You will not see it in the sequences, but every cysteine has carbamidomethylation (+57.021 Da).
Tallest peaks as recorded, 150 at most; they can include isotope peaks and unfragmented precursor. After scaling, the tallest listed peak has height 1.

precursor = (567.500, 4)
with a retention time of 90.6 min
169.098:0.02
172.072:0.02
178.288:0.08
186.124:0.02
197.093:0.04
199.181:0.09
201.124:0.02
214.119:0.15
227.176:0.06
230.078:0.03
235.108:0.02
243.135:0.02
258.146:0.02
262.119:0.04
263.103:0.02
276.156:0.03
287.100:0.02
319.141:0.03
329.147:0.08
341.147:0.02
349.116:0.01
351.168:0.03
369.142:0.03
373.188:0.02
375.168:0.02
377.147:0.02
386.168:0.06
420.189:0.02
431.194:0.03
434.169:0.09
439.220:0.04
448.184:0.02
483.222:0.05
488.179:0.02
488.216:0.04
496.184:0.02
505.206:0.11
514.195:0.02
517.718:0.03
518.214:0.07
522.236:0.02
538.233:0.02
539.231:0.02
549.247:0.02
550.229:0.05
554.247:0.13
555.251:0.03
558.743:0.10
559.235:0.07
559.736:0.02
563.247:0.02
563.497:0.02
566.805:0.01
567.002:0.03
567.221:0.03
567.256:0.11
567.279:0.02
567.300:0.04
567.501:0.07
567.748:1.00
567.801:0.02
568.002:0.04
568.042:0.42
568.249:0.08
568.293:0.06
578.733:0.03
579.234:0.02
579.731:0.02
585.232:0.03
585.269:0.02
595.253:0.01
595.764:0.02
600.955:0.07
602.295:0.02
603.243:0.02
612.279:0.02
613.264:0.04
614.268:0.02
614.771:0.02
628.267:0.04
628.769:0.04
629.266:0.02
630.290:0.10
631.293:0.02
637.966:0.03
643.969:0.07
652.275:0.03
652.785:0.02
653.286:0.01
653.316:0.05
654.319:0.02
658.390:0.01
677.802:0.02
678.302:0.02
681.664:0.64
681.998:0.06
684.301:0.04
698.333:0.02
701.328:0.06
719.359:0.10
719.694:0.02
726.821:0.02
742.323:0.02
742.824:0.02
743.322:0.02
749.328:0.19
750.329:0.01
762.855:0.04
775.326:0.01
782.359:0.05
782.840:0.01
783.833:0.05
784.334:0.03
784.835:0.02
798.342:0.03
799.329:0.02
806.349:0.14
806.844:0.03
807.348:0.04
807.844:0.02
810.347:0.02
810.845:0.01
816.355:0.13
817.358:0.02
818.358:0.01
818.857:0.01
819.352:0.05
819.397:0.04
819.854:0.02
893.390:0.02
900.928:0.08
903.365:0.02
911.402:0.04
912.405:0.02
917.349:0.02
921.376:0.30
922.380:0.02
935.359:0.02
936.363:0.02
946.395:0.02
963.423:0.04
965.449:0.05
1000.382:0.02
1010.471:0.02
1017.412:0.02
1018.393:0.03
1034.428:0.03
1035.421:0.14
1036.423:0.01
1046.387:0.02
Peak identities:
y2	276.156
y3	439.220
y4	554.247
y5	653.316
y6	782.359
y7	935.359
y8	1034.428
y8²⁺	517.718
y10²⁺	595.764
y11²⁺	652.785
y13²⁺	783.833
y14²⁺	819.352
b2	214.119
b3	329.147
b4	386.168
b5	483.222
b6	630.290
b7	701.328
b8	816.355
b9	963.423
y2-H2O	258.146
y7-H2O	917.349
y8-NH3	1017.412
y9-NH3²⁺	558.743
y13-NH3²⁺	775.326
y14-H2O²⁺	810.347
b2-NH3	197.093
b4-NH3	369.142
b6-H2O	612.279
b6-NH3	613.264
b7-NH3	684.301
b8-H2O	798.342
b8-NH3	799.329
b9-NH3	946.395
a2	186.124
a6	602.295
prec-NH3⁴⁺	563.247
prec⁴⁺	567.501
internal NDG	287.100
internal FNG	319.141
internal GPFA	373.188
internal DFN	377.147
internal PFAD	431.194
internal DFNG	434.169
internal ADFN	448.184
y4+i	555.251
prec-NH3⁴⁺+i	563.497
b6-NH3+i	614.268
b6+i	631.293
y11²⁺+i	653.286
y5+i	654.319
y13²⁺+i	784.334
y13²⁺+2i	784.835
y14-H2O²⁺+i	810.845
b8+i	817.358
b8+2i	818.358
y14²⁺+i	819.854
y7+i	936.363
Putative peptide: VNDGPFADFNGVVEEVDYEK plus an aluminium ion in place of three protons (+23.958 Da), site not determined
Conf.: good, 90%
Source protein: Transcription termination/antitermination protein NusG (nusG, P0AFG1); Precursor neutral mass: 2265.971 Da

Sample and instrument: Organism of origin: Escherichia coli. Recorded for this sample: fraction: peptide SEC fraction 9. Proteolysis was carried out with trypsin. MS instrument: Orbitrap Fusion Lumos | fragmentation: HCD.